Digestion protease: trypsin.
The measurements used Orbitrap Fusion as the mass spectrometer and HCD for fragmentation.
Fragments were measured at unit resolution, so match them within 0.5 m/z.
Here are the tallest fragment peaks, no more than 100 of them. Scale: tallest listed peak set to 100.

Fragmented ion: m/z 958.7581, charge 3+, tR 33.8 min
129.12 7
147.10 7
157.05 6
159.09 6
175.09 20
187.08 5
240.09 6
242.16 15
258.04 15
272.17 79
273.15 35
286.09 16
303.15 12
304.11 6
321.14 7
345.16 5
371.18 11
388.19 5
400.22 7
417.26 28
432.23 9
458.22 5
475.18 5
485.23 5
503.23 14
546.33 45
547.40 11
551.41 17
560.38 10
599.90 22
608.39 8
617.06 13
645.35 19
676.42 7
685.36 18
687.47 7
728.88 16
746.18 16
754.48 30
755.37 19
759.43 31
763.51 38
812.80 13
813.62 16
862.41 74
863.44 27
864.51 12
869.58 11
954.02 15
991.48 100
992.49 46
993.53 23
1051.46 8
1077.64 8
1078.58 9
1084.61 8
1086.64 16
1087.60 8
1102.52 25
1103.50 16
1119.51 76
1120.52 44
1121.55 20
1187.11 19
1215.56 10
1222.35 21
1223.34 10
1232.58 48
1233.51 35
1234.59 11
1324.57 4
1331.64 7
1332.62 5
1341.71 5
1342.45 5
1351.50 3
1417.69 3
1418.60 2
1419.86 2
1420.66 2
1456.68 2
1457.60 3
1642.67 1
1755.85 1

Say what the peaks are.
991.48 (y8), 1119.51 (y9), 862.41 (y7), 1232.58 (y10), 992.49 (y8 13C), 546.33 (y4), 1120.52 (y9 13C), 763.51 (b15-H2O^2), 1233.51 (y10 13C), 759.43 (y6), 417.26 (y3), 863.44 (y7 13C), 1102.52 (y9-NH3), 1222.35 (y22^2), 175.09 (y1 or b2), 645.35 (y5), 685.36 (b7-H2O), 286.09 (b3-H2O), 728.88 (b14^2), 1086.64 (y19^2), 1103.50 (y9-NH3 13C), 503.23 (b5), 812.80 (b16-H2O^2), 617.06 (y10^2), 303.15 (y2), 547.40 (y4 13C), 869.58 (b17-H2O^2), 560.38 (y9^2), 1215.56 (y10-NH3), 432.23 (b4), 1077.64 (y19-H2O^2), 1331.64 (y11), 400.22 (y3-NH3), 147.10 (a2), 485.23 (b5-H2O), 475.18 (a5), 1332.62 (y11 13C), 1324.57 (b13-NH3), 1456.68 (b14), 1642.67 (b16), 1755.85 (b17)

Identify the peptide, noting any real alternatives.
SSEQATVADHNSNDSVLQECNVENQR (confidence 99%)

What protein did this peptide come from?
Probable JmjC domain-containing histone demethylation protein 2C (Jmjd1c, Q69ZK6), residues 283 to 308.

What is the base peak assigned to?
At m/z 991.48 the ion is y8, which denotes the last 8 residues (ECNVENQR), charge 1+.

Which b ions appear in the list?
b4, b5, b14, b16 and b17.